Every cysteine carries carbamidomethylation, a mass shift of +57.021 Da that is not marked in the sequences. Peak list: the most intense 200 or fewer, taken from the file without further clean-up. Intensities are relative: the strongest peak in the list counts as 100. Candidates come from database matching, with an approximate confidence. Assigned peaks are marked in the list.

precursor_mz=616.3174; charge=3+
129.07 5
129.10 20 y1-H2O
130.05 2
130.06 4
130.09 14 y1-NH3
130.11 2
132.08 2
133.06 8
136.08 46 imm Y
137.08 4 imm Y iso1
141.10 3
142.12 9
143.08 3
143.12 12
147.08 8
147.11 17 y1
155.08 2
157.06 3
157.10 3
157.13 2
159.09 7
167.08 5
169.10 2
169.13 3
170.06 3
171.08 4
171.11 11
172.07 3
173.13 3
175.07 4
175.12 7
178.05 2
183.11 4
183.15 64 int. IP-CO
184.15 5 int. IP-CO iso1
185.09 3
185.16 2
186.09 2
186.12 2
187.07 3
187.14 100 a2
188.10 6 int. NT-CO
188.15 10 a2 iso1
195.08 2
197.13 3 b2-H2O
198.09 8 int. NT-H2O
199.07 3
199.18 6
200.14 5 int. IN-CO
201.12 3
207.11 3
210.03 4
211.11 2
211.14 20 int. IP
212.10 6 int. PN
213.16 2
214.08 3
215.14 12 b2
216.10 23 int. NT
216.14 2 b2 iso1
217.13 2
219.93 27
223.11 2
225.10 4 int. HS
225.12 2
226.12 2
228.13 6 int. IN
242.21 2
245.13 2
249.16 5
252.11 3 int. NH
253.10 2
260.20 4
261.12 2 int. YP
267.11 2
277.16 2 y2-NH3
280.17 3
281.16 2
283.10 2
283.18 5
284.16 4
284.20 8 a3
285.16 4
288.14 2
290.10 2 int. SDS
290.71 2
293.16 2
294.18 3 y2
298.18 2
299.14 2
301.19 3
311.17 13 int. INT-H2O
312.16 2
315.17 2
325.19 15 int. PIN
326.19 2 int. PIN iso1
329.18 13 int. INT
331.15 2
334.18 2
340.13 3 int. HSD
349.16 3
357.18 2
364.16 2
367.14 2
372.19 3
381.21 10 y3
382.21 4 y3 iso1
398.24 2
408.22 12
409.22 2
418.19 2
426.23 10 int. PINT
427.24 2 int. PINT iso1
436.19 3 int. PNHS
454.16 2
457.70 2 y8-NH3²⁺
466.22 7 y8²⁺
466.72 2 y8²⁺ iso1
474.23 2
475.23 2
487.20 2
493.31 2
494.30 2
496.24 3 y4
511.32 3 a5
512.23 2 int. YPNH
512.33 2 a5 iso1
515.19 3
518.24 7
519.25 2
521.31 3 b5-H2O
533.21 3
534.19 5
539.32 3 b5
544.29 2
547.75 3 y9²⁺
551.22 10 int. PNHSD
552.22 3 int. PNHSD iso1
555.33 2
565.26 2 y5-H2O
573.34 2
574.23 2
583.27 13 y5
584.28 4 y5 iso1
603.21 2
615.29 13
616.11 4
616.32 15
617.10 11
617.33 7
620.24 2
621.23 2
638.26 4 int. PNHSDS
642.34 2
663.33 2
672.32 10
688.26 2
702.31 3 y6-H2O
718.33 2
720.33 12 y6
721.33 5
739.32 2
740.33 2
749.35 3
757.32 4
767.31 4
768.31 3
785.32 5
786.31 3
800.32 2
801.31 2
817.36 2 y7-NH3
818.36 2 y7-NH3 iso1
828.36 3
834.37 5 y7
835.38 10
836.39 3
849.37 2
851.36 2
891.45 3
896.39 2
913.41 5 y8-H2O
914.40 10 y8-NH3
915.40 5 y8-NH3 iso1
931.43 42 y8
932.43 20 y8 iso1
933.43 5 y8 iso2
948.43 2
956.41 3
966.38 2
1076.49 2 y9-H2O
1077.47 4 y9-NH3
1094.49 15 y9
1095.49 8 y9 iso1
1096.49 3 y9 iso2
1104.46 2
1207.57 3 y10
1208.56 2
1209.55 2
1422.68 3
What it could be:
1) TIPINTLYPNHSDSFK (prob. 98%)
Modifications: none
Elemental formula: C84H127N21O26
Calculated mass: 1845.9261 Da
Precursor mass error: +2.3 ppm
Share of listed intensity explained: 59%
Cleavages seen: 12 of 15
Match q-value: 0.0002
Source protein: VPS13 domain-containing protein, putative (PF3D7_1346400, C0H5H6)
Residues: 4272-4287
Measured neutral mass: 1845.930 Da

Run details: The sample comes from Plasmodium falciparum 3D7. Recorded for this sample: genotype: episomal PfRbx1-myc expression; treatment: Myc-Trap immunoprecipitation; extract: anti-Myc immunoprecipitate eluate. Cleavage enzyme: trypsin. MS instrument: Q Exactive HF | fragmentation: HCD.